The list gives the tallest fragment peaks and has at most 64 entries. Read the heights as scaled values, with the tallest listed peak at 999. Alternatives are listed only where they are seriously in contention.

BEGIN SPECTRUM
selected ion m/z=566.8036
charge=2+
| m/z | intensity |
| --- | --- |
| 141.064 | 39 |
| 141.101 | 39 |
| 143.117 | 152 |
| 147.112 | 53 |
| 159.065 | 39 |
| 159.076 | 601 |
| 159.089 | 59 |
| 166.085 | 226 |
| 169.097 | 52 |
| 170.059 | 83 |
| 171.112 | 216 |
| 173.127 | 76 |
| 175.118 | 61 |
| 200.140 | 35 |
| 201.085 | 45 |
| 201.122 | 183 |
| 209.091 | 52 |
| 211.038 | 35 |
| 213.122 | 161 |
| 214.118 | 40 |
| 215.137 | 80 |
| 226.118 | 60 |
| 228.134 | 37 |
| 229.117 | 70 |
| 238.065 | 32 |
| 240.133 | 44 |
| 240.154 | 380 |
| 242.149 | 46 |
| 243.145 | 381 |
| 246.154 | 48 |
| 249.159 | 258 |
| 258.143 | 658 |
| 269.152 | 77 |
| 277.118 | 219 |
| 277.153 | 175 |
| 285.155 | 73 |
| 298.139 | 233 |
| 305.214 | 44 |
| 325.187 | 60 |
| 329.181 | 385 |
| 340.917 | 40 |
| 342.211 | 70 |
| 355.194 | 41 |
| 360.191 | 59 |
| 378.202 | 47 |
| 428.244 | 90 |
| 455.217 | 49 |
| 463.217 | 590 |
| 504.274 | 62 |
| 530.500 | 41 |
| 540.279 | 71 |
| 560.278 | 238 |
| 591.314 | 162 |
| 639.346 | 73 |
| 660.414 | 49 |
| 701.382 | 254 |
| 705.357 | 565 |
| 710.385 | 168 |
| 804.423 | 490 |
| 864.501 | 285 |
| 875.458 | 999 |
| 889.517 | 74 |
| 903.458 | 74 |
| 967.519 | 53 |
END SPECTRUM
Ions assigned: y1 +F at 166.085 | y4 +PAE at 463.217 | y5 +K at 591.314 | y6 +N at 705.357 | y7 +V at 804.423 | y8 +A at 875.458 | b2 +TG at 159.076 | b3 +V at 258.143 | b4 +A at 329.181 | b5 +V at 428.244 | b10 at 967.519 | y2-H2O at 277.118 | b2-H2O at 141.064 | b3-H2O at 240.133 | PA-CO internal at 141.101 | VA-CO internal at 143.117 | PA internal at 169.097 | VA internal at 171.112 | AE internal at 201.085 | VN internal at 214.118 | GVA internal at 228.134 | NK internal at 243.145 | AVN internal at 285.155 | PAE internal at 298.139 | VNK internal at 342.211
Likeliest peptide: TGVAVNKPAEF, 0.99
Chemical formula: C51H81N13O16
Intensity explained: 63%
Bond coverage: 7 of 10
Protein: Filamin-A (FLNA, P21333)
Protein's organism: Homo sapiens
Termini: one end was not made by the enzyme

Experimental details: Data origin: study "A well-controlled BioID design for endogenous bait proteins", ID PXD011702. This one is from Homo sapiens. Digested with trypsin. Measured on Q Exactive. Fragments with a clear isotope pattern were recalculated as singly charged ions.